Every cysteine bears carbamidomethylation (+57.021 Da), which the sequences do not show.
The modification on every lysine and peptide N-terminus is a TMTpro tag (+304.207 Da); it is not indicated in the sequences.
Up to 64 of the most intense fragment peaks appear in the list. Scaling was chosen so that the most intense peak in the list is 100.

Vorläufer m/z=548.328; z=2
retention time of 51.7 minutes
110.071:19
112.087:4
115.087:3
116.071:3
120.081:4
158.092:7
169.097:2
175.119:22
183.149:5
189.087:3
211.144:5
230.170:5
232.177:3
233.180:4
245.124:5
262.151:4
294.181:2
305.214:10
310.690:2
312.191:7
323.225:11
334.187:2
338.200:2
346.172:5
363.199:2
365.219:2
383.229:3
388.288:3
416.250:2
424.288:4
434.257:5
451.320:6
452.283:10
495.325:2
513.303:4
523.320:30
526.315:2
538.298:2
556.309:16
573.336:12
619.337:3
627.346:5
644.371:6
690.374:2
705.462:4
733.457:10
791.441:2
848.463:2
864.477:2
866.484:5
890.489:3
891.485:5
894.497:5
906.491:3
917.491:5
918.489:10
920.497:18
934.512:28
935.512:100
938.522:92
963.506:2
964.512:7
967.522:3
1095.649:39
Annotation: 175.119 y1 +R | 262.151 y2 +S | 363.199 y3 +T | 573.336 y5 +PL | 644.371 y6 +A | 452.283 b1 +F | 523.320 b2 +A | 733.457 b4 +PL | 158.092 y1-17 | 245.124 y2-17 | 346.172 y3-17 | 556.309 y5-17 | 627.346 y6-17 | 424.288 a1 | 495.325 a2 | 705.462 a4 | 1095.649 prec | 294.181 internal PLT-18 | 312.191 internal PLT | 383.229 internal APLT | 112.087 R-17 immonium | 120.081 F immonium | 305.214 whole tag
Best match: FAPLTSR
Probability: 98%
Mods: only the fixed ones
Calculated mass: 1094.6409 Da
Intensity explained: 35%
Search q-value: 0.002
Measured neutral mass: 1094.641 Da
Termini: one end was not made by the enzyme
Order not fixed by the main ion series: P3-L4

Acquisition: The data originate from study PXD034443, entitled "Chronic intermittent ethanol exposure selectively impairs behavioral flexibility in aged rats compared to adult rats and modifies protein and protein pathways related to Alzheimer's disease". This sample is of Rattus norvegicus origin. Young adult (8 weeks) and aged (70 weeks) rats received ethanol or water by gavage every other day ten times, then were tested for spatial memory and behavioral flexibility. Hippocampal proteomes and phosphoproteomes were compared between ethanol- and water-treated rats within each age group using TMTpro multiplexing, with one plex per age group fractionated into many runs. Experimental condition: material: hippocampus; time: aged (70 weeks old at start); tmt mix: ethanol gavage and water gavage rats; fraction: 15. Protein digestion was performed with trypsin. Instrument: Q Exactive HF.